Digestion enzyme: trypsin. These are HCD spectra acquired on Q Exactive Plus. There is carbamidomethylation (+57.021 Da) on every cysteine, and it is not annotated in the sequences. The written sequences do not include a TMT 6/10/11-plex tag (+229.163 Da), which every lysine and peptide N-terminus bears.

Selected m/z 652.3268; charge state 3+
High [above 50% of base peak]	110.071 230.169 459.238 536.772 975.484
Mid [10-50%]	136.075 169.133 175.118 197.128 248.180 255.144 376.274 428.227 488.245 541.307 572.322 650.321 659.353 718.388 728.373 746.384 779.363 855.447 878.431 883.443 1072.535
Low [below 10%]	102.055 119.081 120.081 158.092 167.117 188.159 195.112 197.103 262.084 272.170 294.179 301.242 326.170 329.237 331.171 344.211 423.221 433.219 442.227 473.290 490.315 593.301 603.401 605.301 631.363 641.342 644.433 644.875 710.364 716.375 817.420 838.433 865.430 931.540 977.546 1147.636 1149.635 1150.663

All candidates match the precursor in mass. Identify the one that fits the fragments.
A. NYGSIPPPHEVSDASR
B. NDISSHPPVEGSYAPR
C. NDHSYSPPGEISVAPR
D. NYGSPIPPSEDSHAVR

Option B.

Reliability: 0.99
Peak labels:
ion	m/z
E immonium	102.06
H immonium	110.07
Y immonium	136.08
y1-NH3	158.09
int PP-CO	167.12
int PV-CO	169.13
y1	175.12
int PP	195.11
int PV	197.13
tag ion	230.17
y2-NH3	255.14
y2	272.17
int PPV	294.18
int PVE	326.17
b1	344.21
int PPVE	423.22
b6-H2O++	433.22
b6++	442.23
b2	459.24
y9++	488.25
y10++	536.77
b3	572.32
y5	593.30
y11++	605.30
b4-H2O	641.34
y6	650.32
b4	659.35
a5	718.39
b5-H2O	728.37
b5	746.38
y7	779.36
a6	855.45
b6-H2O	865.43
y8	878.43
b6	883.44
y9	975.48
y10	1072.54